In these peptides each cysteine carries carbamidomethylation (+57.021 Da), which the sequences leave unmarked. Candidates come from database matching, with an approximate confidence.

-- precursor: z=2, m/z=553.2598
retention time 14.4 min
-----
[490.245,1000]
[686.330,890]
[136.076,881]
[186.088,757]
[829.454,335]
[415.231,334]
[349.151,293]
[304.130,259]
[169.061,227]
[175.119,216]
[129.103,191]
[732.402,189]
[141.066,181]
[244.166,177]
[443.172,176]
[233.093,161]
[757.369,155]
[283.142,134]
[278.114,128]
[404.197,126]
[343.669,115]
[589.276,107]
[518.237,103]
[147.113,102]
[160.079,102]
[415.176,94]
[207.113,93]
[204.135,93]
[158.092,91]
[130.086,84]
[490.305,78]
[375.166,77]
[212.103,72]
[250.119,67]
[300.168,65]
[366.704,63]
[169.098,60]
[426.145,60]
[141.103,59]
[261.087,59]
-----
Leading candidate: ANYAPANCPK
Confidence in the match: 99%
Modified residues: only the fixed ones
Formula: C47H72N14O15S
Calculated mass: 1104.5022 Da
Matched intensity: 58%
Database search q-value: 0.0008
Precursor neutral mass: 1104.505 Da
Residues the ladder does not order: A1-N2
Marked peaks:
| m/z | ion |
|---|---|
| 147.113 | y_1 |
| 244.166 | y_2 |
| 404.197 | y_3 |
| 518.237 | y_4 |
| 589.276 | y_5 |
| 686.330 | y_6 |
| 343.669 | y_6²⁺ |
| 757.369 | y_7 |
| 186.088 | b_2 |
| 349.151 | b_3 |
| 129.103 | y_1-H2O |
| 130.086 | y_1-NH3 |
| 169.061 | b_2-NH3 |
| 158.092 | a_2 |
| 141.103 | internal AP-CO |
| 169.098 | internal AP |
| 250.119 | internal NY-CO |
| 278.114 | internal NY |
| 283.142 | internal PAN |
| 443.172 | internal PANC |
| 136.076 | imm. Y |

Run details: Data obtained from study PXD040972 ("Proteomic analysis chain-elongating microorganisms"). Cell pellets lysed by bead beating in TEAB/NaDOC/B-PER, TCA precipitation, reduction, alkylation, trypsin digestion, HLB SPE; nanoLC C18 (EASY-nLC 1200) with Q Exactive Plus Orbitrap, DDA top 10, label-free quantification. Conditions of this sample: organism: Clostridium kluyveri-dominated enrichment culture; material: cell pellet; medium: mineral medium. The enzyme used for digestion was trypsin. Fragmentation type: HCD.